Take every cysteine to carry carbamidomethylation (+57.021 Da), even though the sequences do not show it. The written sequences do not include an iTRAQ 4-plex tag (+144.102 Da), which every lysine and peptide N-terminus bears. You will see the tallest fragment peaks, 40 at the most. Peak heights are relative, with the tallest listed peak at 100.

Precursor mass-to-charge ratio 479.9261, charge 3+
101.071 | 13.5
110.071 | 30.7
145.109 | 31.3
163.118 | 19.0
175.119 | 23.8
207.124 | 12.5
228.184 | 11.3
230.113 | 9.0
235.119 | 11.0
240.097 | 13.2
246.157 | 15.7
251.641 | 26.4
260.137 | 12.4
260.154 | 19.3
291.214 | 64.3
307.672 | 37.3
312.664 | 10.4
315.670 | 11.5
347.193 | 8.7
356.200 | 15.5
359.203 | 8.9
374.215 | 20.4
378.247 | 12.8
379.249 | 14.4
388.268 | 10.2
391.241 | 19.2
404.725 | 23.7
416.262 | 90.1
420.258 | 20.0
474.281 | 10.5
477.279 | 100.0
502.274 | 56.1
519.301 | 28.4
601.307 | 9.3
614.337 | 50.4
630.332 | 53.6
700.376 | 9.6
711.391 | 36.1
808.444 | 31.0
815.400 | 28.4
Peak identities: 291.21: y1 +K; 420.26: y2 +E; 477.28: y3 +G; 614.34: y4 +H; 307.67: y4 2+; 711.39: y5 +P; 356.20: y5 2+; 808.44: y6 +P; 404.73: y6 2+; 246.16: b1 +T; 374.22: b2 +Q; 502.27: b3 +Q; 630.33: b4 +Q; 347.19: y5-H2O 2+; 474.28: a3; 207.12: internal-PH-CO; 235.12: internal-PH; 101.07: Q immonium; 110.07: H immonium; 145.11: intact tag
Best hit: TQQQPPHGEK (99%)
Molecular formula: C56[13C]6H100N18[15N]2O19; Precursor error: -3.5 ppm; Bonds covered: 9 of 9; From protein: Valine--tRNA ligase (Vars1, Q9Z1Q9); Taxon: Mus musculus

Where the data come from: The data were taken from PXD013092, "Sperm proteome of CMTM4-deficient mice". organism=Mus musculus. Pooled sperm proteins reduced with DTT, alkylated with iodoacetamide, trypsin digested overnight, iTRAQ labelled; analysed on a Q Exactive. The sample: material: sperm; itraq mix: Cmtm4 knockout and wild type. The sample was digested using trypsin. Measurements were performed with Q Exactive as the instrument.